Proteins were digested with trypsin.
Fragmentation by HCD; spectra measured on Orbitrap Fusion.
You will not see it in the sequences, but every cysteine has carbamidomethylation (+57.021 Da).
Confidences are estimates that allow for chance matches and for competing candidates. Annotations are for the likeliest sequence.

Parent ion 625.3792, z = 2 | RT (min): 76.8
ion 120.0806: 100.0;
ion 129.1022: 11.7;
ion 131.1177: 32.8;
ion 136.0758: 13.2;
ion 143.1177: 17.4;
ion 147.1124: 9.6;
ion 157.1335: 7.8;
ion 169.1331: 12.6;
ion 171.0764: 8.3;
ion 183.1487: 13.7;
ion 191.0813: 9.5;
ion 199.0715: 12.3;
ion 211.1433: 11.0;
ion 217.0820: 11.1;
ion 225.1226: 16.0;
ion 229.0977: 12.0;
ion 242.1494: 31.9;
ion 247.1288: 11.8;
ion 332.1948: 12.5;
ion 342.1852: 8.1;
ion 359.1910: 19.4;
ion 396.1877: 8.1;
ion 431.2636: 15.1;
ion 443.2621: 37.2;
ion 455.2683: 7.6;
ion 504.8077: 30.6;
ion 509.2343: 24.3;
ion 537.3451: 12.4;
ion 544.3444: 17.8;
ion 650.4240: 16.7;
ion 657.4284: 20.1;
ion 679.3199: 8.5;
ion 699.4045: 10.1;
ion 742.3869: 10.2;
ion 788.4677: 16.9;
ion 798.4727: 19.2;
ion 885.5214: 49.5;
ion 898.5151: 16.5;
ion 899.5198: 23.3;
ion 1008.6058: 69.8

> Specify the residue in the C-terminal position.
Lysine, K.

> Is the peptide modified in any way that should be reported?
No modifications to list.

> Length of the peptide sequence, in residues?
11 residues long.

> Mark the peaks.
129.1022,y1-H2O
147.1124,y1
225.1226,b2-NH3
242.1494,b2
359.1910,y3
504.8077,y9 2+
650.4240,PIVNLL internal
699.4045,y6
798.4727,y7
1008.6058,y9

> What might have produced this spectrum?
  LQPIVNLLPDK, probability 0.99

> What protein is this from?
Regulator of MON1-CCZ1 complex (Rmc1, Q5PPI8), residues 363 to 373.

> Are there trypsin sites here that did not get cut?
There are none.